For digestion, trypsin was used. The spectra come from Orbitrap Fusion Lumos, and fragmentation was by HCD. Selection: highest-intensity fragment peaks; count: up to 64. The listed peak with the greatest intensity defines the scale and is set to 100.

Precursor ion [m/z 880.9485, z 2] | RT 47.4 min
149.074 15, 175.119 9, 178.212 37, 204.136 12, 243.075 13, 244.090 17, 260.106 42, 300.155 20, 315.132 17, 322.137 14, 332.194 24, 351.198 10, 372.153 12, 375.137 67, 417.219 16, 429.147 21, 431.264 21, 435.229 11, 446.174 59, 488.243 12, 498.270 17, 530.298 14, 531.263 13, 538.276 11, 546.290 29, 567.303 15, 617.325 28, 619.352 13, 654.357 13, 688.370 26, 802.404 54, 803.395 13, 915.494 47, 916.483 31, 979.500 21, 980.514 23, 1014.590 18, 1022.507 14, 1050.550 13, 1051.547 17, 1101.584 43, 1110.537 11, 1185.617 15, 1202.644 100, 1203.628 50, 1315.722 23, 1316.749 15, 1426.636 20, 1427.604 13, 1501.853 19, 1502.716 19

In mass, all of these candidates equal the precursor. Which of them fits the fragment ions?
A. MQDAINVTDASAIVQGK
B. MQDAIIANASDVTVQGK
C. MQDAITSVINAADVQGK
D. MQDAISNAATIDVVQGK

Pick C, MQDAITSVINAADVQGK. Matched b and y ions stand at 8 for A, 9 for B, 14 for C and 8 for D.

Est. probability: 99%
Labelled peaks: {"204.136": "y2", "243.075": "b2-NH3", "260.106": "b2", "300.155": "internal-DAI", "315.132": "internal-QDA", "332.194": "y3", "372.153": "internal-NAAD", "375.137": "b3", "429.147": "b4-NH3", "431.264": "y4", "446.174": "b4", "546.290": "y5", "617.325": "y6", "688.370": "y7", "802.404": "y8", "915.494": "y9", "1101.584": "y11", "1185.617": "y12-NH3", "1202.644": "y12", "1315.722": "y13"}